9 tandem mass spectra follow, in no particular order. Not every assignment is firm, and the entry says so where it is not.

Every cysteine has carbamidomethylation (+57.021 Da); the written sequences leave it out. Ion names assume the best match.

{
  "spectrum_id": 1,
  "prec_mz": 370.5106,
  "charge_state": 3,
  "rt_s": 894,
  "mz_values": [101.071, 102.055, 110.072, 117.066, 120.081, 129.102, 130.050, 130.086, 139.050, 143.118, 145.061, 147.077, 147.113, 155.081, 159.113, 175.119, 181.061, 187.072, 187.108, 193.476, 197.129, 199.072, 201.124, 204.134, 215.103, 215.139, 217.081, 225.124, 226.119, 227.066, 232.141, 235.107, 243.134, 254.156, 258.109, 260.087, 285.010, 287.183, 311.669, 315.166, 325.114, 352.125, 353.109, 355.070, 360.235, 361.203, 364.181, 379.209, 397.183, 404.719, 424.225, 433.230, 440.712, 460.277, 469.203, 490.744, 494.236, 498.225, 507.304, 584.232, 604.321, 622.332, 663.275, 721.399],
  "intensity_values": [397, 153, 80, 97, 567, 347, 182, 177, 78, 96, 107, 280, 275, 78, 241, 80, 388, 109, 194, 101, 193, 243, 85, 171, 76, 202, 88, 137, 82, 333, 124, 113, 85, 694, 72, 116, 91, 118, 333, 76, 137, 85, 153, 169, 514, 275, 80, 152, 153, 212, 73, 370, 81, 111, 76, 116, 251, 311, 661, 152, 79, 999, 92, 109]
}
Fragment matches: 102.055 [a1], 117.066 [int(GS-CO)], 120.081 [immonium F], 129.102 [y1-H2O], 130.086 [y1-NH3], 145.061 [int(GS)], 147.113 [y1], 159.113 [int(SV-CO)], 187.108 [int(SV)], 215.103 [int(VD)], 217.081 [a2], 227.066 [b2-H2O], 254.156 [y4^2], 260.087 [int(DGS)], 311.669 [y5^2], 360.235 [y3], 361.203 [y6^2], 404.719 [y7^2], 424.225 [y8-H2O^2], 433.230 [y8^2], 490.744 [y9^2], 507.304 [y4], 604.321 [y5-H2O], 622.332 [y5], 721.399 [y6]
Proposed peptide: Q[Deamidated]DGSVDFGRK
Reliability: moderate, 70%
Also possible: QDGSVDFGRK selected as M+1, very weak, 15%
The 1 Da shift has two readings: isotope or deamidation.
Measured neutral mass: 1108.510 Da

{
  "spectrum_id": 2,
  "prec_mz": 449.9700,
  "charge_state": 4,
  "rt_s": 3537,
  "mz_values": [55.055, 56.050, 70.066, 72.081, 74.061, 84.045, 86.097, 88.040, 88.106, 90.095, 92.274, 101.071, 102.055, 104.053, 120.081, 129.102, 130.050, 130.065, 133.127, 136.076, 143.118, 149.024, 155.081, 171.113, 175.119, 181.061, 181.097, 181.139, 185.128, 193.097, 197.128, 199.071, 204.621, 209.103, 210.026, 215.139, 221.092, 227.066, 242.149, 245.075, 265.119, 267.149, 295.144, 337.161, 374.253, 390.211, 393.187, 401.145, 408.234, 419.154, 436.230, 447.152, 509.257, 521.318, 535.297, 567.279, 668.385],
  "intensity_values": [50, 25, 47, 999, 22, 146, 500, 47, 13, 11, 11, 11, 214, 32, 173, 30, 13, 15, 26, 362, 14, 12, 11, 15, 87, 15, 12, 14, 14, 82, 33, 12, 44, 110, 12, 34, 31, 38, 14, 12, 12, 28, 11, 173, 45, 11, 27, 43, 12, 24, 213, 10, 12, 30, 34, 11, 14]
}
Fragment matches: 72.081 [immonium V], 84.045 [immonium E-H2O], 88.040 [immonium D], 101.071 [immonium Q], 102.055 [immonium E], 120.081 [immonium F], 136.076 [immonium Y], 175.119 [y1], 193.097 [int(GY-CO)], 209.103 [b2], 221.092 [int(GY)], 227.066 [int(ED-H2O)], 245.075 [int(ED)], 267.149 [int(FF-CO)], 295.144 [int(FF)], 337.161 [b3], 374.253 [y3], 390.211 [y6-H2O^2], 408.234 [a4], 436.230 [b4], 509.257 [y8^2], 521.318 [y4], 535.297 [b5], 668.385 [y5]
Proposed peptide: AHQVVEDGYEFFAKR selected as M+1
Reliability: strong, 90%
Measured neutral mass: 1795.851 Da (M+1 peak)

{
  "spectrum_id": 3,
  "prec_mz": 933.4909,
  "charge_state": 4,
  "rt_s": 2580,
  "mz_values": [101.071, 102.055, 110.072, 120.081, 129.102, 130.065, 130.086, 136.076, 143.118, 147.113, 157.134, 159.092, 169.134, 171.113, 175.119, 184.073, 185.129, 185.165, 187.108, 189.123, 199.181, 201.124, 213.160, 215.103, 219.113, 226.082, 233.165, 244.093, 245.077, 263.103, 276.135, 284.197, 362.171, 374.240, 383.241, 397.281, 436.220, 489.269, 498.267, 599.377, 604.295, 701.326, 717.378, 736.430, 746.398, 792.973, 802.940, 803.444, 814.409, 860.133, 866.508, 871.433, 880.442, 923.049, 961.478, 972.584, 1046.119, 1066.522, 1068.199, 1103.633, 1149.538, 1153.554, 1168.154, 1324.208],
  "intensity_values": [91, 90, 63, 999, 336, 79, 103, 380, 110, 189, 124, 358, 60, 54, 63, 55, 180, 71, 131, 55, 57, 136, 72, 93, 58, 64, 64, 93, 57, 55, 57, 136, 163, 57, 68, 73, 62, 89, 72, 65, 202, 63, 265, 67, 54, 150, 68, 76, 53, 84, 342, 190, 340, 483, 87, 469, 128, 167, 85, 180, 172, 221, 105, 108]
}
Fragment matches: 102.055 [immonium E], 120.081 [immonium F], 129.102 [y1-H2O], 130.086 [y1-NH3], 136.076 [immonium Y], 147.113 [y1], 157.134 [int(AL-CO)], 159.092 [immonium W], 185.129 [int(AL)], 185.165 [int(LV-CO)], 213.160 [int(LV)], 219.113 [int(FA)], 226.082 [int(EN-H2O)], 244.093 [int(EN)], 245.077 [int(DE)], 263.103 [int(FD)], 362.171 [int(VFD)], 374.240 [y3], 489.269 [y4], 604.295 [y5], 717.378 [y6], 736.430 [b12^2], 792.973 [b13^2], 860.133 [b21^3], 866.508 [b14^2], 880.442 [y7], 923.049 [b15^2], 972.584 [b16^2], 1046.119 [b17^2], 1066.522 [y8], 1103.633 [b18^2], 1153.554 [y9], 1168.154 [b19^2], 1324.208 [b22-H2O^2]
Proposed peptide: VFNPRRKLEFALLFLVFDENESWYLDDNIK
Reliability: very strong, 99%
Measured neutral mass: 3729.934 Da

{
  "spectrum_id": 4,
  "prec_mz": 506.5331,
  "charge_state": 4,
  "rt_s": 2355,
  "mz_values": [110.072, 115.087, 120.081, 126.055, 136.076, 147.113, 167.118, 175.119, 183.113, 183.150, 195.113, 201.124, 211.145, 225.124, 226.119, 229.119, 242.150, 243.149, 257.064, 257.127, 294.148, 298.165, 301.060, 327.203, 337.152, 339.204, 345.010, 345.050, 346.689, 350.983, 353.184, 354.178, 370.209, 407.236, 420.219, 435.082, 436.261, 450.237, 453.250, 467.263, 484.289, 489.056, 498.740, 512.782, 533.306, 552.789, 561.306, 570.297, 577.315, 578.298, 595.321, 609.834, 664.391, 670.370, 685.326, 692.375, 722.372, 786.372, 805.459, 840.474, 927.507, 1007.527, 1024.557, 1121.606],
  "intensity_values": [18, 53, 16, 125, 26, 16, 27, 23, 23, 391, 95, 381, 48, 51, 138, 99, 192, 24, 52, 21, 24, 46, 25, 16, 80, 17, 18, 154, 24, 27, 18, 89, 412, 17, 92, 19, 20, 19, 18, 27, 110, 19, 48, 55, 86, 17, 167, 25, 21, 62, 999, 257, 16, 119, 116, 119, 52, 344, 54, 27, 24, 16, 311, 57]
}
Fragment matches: 110.072 [immonium H], 167.118 [int(PP-CO)], 175.119 [y1], 183.113 [int(LS-H2O)], 183.150 [int(PL-CO)], 195.113 [int(PP)], 201.124 [int(LS)], 211.145 [int(PL)], 225.124 [b2-NH3], 226.119 [int(QP)], 242.150 [b2], 257.127 [int(QQ)], 339.204 [int(QPL)], 353.184 [b3-NH3], 354.178 [int(QQP)], 370.209 [b3], 420.219 [y4], 450.237 [b4-NH3], 467.263 [b4], 512.782 [y10^2], 533.306 [y5], 552.789 [y11-NH3^2], 561.306 [y11^2], 577.315 [b5-H2O], 578.298 [b5-NH3], 595.321 [b5], 609.834 [y12^2], 670.370 [y6], 692.375 [b6], 805.459 [b7], 840.474 [y8], 927.507 [y9], 1007.527 [y10-NH3], 1024.557 [y10], 1121.606 [y11]
Proposed peptide: LQQPQPLPPPSGIHLSASR
Reliability: very strong, 99%
Measured neutral mass: 2022.103 Da

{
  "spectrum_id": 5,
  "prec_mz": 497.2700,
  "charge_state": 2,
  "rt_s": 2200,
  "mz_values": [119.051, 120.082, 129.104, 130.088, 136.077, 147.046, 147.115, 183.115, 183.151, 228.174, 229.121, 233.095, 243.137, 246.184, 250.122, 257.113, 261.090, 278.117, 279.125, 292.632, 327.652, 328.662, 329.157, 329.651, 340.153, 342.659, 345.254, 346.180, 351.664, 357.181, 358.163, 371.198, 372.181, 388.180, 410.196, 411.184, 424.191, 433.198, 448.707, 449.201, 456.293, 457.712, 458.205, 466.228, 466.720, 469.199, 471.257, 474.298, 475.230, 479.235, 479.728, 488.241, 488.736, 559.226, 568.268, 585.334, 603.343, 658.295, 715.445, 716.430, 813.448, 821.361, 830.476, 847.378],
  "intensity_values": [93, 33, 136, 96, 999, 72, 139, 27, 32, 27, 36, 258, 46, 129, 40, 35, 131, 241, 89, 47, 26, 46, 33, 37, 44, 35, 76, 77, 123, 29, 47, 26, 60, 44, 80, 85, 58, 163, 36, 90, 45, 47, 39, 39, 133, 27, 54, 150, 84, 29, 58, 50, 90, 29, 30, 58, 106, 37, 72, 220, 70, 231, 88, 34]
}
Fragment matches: 129.104 [y1-H2O], 130.088 [y1-NH3], 136.077 [immonium Y], 147.115 [y1], 228.174 [y2-H2O], 229.121 [int(EV)], 243.137 [int(LQ[Deamidated])], 246.184 [y2], 250.122 [a2], 261.090 [b2-NH3], 278.117 [b2], 340.153 [int(Q[Deamidated]EV-H2O)], 345.254 [y3], 357.181 [int(NLQ[Deamidated])], 358.163 [int(Q[Deamidated]EV)], 372.181 [int(LQ[Deamidated]E)], 474.298 [y4], 585.334 [y5-H2O], 603.343 [y5], 716.430 [y6], 813.448 [y7-NH3], 830.476 [y7]
Proposed peptide: YNLQ[Deamidated]EVVK
Reliability: very strong, 99%
Measured neutral mass: 992.525 Da

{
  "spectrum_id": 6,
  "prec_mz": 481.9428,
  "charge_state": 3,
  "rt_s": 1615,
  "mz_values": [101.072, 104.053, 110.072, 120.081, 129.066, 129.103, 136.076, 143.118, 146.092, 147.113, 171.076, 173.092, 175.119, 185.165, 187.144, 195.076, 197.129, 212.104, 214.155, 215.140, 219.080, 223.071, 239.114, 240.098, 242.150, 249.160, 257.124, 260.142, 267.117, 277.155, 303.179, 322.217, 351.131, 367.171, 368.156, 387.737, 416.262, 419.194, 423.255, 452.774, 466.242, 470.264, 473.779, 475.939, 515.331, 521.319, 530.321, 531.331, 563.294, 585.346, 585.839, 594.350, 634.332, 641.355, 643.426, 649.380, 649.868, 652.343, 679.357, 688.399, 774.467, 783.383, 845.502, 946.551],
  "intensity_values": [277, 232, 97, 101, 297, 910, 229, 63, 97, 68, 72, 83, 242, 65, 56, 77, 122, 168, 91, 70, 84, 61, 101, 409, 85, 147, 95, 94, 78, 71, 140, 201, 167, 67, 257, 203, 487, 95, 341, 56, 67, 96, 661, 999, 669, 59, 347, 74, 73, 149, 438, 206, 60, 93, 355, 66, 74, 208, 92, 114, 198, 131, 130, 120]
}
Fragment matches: 101.072 [a1], 104.053 [immonium M], 173.092 [int(TA)], 175.119 [y1], 187.144 [int(LT-CO)], 197.129 [int(LT-H2O)], 214.155 [int(QL-CO)], 215.140 [int(LT)], 239.114 [b2-H2O], 240.098 [b2-NH3], 242.150 [int(QL)], 257.124 [b2], 260.142 [int(MK)], 303.179 [y2], 322.217 [y5^2], 367.171 [b3-H2O], 368.156 [b3-NH3], 387.737 [y6^2], 416.262 [y3], 423.255 [y7^2], 473.779 [y8^2], 475.939 [precursor-H2O^3], 515.331 [y4], 521.319 [y9-H2O^2], 530.321 [y9^2], 585.346 [y10-H2O^2], 585.839 [y10-NH3^2], 594.350 [y10^2], 643.426 [y5], 649.380 [y11-H2O^2], 649.868 [y11-NH3^2], 652.343 [b6-H2O], 774.467 [y6], 783.383 [b7-H2O], 845.502 [y7], 946.551 [y8]
Proposed peptide: QQQLTAMKVIQR
Reliability: weak, 50%
Also possible: QQQLTAMKVLQR, weak, 50%
The I/L forms fit the peaks equally well.
Measured neutral mass: 1442.807 Da

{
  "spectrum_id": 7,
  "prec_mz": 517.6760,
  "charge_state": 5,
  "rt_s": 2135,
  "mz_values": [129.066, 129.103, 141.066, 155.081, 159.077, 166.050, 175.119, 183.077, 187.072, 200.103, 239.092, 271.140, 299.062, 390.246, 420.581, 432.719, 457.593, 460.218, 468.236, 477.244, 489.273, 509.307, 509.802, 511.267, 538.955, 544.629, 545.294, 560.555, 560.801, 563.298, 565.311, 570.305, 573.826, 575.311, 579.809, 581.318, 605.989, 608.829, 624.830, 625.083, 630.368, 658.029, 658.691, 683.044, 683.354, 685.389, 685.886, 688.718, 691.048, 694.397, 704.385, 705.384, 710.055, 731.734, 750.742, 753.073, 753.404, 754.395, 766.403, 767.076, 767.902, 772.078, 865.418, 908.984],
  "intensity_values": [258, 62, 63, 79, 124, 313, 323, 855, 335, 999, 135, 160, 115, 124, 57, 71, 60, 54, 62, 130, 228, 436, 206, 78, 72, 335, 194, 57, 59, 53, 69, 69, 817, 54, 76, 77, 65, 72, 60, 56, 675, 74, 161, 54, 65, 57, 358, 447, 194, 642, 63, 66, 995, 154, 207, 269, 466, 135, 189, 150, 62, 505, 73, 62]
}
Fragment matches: 129.066 [int(AG)], 159.077 [int(GE-CO)], 175.119 [y1], 183.077 [b2-NH3], 187.072 [int(GE)], 200.103 [b2], 271.140 [b3], 390.246 [y3], 420.581 [y10^3], 468.236 [b10-H2O^2], 477.244 [b10^2], 509.307 [y8^2], 544.629 [y13^3], 565.311 [y9-NH3^2], 573.826 [y9^2], 605.989 [y15^3], 630.368 [y10^2], 658.029 [y16^3], 685.389 [y11-H2O^2], 685.886 [y11-NH3^2], 691.048 [y17^3], 694.397 [y11^2], 710.055 [y18^3], 753.073 [y19^3], 753.404 [y19^3 M+1], 772.078 [y20^3]
Proposed peptide: AQAGEGVRPSPM[Oxidation]QLELRMVQSKR
Reliability: very strong, 99%
Measured neutral mass: 2583.344 Da

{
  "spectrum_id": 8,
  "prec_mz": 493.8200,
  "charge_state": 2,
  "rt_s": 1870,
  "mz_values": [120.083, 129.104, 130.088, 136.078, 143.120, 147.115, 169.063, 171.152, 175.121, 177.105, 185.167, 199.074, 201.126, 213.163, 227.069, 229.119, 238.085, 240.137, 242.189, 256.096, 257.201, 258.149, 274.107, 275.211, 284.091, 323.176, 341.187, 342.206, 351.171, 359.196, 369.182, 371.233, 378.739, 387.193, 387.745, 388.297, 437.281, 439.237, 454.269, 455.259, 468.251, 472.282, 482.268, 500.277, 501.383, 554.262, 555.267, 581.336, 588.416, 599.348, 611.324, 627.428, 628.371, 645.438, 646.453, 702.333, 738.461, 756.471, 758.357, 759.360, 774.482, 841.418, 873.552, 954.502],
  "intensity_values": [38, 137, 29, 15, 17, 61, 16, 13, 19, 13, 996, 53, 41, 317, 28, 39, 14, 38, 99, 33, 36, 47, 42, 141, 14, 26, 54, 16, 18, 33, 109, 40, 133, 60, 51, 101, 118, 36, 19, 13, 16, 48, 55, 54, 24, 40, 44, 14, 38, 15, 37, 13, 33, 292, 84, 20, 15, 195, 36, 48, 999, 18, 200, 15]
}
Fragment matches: 129.104 [y1-H2O], 130.088 [y1-NH3], 147.115 [y1], 185.167 [a2], 201.126 [int(SI)], 213.163 [b2], 229.119 [int(VQ[Deamidated])], 240.137 [int(GSI-H2O)], 242.189 [int(LK)], 256.096 [int(Q[Deamidated]GS-H2O)], 257.201 [y2-H2O], 258.149 [int(GSI)], 274.107 [int(Q[Deamidated]GS)], 275.211 [y2], 342.206 [b3], 371.233 [int(GSIL)], 378.739 [y7-H2O^2], 387.193 [int(Q[Deamidated]GSI)], 387.745 [y7^2], 388.297 [y3], 437.281 [y8^2], 468.251 [b5-H2O], 501.383 [y4], 581.336 [b6-H2O], 588.416 [y5], 599.348 [b6], 627.428 [y6-H2O], 645.438 [y6], 756.471 [y7-H2O], 774.482 [y7], 873.552 [y8]
Proposed peptide: LVQ[Deamidated]GSILKK
Reliability: very strong, 99%
Measured neutral mass: 985.625 Da

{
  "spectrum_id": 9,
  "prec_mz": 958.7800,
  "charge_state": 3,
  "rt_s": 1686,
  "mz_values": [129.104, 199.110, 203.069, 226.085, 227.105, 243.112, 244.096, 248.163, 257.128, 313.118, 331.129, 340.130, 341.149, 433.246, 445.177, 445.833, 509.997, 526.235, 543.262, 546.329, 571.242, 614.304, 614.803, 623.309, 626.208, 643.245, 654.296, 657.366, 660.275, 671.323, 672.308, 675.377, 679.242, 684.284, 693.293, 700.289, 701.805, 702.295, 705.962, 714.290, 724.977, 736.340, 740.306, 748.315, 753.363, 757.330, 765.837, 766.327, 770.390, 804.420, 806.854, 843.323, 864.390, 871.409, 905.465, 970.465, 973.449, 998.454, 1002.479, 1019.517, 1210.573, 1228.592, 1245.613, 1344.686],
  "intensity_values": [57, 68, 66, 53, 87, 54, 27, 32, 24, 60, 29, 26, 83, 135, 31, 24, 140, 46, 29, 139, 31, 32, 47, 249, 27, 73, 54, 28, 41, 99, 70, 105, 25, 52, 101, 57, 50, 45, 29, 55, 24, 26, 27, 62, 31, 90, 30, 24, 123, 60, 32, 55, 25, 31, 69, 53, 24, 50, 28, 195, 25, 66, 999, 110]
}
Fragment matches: 129.104 [y1-H2O], 199.110 [int(PE-CO)], 203.069 [b2], 227.105 [int(PE)], 243.112 [int(QN)], 244.096 [int(DQ)], 248.163 [y2], 257.128 [int(QQ)], 313.118 [b3-H2O], 331.129 [b3], 341.149 [int(PEN)], 433.246 [y4], 445.177 [b4], 546.329 [y5], 571.242 [int(PENTE)], 614.304 [y11-H2O^2], 614.803 [y11-NH3^2], 623.309 [y11^2], 643.245 [b6-H2O], 657.366 [y6-H2O], 675.377 [y6], 693.293 [b13-NH3^2], 700.289 [int(PENTEE)], 701.805 [b13^2], 757.330 [b14-NH3^2], 765.837 [b14^2], 804.420 [y7], 806.854 [b15-NH3^2], 843.323 [b8-H2O], 905.465 [y8], 1002.479 [y9-NH3], 1019.517 [y9], 1228.592 [y11-NH3], 1245.613 [y11], 1344.686 [y12]
Proposed peptide: SDQNN[Deamidated]TAEGKNNQQVPENTEELGQTK
Reliability: weak, 40%
Also possible: SDQNNTAEGKN[Deamidated]NQQVPENTEELGQTK, very weak, 15%; SDQNNTAEGKNNQ[Deamidated]QVPENTEELGQTK, very weak, 10%; SDQNNTAEGKNN[Deamidated]QQVPENTEELGQTK, very weak, 10%
Too few site-determining ions to place the modification firmly.
Measured neutral mass: 2873.318 Da

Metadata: The sample material stems from Homo sapiens. Enzyme: trypsin. Fragmentation = HCD.